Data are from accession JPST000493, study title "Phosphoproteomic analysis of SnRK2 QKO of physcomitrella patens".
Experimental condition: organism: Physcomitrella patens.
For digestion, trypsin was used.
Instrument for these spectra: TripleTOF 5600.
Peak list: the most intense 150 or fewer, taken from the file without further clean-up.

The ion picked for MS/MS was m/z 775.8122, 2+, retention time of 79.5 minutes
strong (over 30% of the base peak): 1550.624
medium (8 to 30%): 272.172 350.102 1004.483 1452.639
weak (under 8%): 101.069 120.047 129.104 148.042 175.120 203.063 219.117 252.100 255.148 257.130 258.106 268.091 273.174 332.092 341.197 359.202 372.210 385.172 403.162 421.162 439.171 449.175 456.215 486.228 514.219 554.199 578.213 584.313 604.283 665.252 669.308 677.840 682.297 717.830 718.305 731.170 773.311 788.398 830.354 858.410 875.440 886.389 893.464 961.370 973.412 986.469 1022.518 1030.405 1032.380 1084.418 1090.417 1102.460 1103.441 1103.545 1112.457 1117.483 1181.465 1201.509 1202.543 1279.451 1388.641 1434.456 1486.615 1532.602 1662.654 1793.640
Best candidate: DSM[+15.9949]VESGFKDS[+79.9663]PR - 0.99
Calculated mass: 1549.6120 Da
Error: -1.4 ppm
Measured neutral mass: 1549.610 Da
Order taken from the database: G7-F8
Fragment assignments: parent = 1550.624, y2 = 272.172, y9-H3PO4 = 1004.483, b3 = 350.102, y8-H3PO4 = 875.440, b11-H3PO4 = 1181.465, y8 = 973.412, y7-H3PO4 = 788.398, y7 = 886.389, y9 = 1102.460, b3-H2O = 332.092, y10-H3PO4 = 1103.545, y3-H3PO4 = 341.197, y3 = 439.171, y4-H3PO4 = 456.215, y5 = 682.297, b4-CH4SO = 385.172, b10 = 1112.457, b11 = 1279.451, y12(2+) = 718.305, b5-CH4SO = 514.219, y4 = 554.199, b5 = 578.213, b4 = 449.175, y2-NH3 = 255.148, y1 = 175.120, y3-H2O = 421.162, y12-H3PO4(2+) = 669.308, y5-H3PO4 = 584.313, y10 = 1201.509, y2 13C = 273.174, b6 = 665.252, b2 = 203.063